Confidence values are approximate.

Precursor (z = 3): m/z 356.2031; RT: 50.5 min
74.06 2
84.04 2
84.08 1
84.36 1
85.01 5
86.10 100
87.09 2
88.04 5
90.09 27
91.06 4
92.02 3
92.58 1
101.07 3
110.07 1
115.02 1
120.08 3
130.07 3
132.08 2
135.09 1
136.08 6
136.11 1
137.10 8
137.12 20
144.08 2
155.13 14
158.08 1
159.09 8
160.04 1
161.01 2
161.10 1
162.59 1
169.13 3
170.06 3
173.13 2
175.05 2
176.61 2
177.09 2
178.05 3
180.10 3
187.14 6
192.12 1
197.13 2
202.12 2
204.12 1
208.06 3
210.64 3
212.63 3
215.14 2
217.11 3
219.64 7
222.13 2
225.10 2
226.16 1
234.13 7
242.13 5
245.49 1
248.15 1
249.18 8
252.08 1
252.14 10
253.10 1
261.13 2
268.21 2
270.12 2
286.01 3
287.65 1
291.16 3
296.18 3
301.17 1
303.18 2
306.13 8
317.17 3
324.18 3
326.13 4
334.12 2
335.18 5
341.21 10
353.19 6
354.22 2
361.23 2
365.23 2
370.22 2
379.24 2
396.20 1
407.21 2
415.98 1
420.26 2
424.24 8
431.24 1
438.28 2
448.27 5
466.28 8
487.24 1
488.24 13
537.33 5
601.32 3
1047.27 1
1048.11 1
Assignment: DK[Label:13C(6)15N(2)]TIIM[Oxidation]WK[Label:13C(6)15N(2)]
Estimated probability: 0.99
Other possibilities: none in contention
Modified residues: a heavy SILAC label on K2, oxidation on M6 and a heavy SILAC label on K8; Molecular formula: C36[13C]12H79N7[15N]4O13S; Precursor error: +1.0 ppm; Bond coverage: 6 of 7; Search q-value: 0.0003; Order not fixed by the main ion series: D1-K2
Assignments: y1 155.13; y2 341.21; y3 488.24; y4 601.32; y4^2+ 301.17; b2 252.14; b3 353.19; b4 466.28; y1-H2O 137.12; y2-NH3 324.18; y2-NH3^2+ 162.59; y3-CH4SO 424.24; y4-CH4SO 537.33; b2-H2O 234.13; b3-H2O 335.18; b4-H2O 448.27; a1 88.04; a4 438.28; int(TI-CO) 187.14; int(TI-H2O) 197.13; int(TI) 215.14; int(IM[Oxidation]) 261.13; int(M[Oxidation]W-CO) 306.13; int(M[Oxidation]W) 334.12; imm T 74.06; imm L/I 86.10; imm W 159.09

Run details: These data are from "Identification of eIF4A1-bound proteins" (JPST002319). Taxon: Homo sapiens. Conditions of this sample: strain: HEK293; material: cells; extract: streptavidin pulldown; silac mix: light naive cells vs heavy SBP-tagged eIF4A1-expressing cells. Protease used: trypsin. What were the spectra measured on? Q Exactive.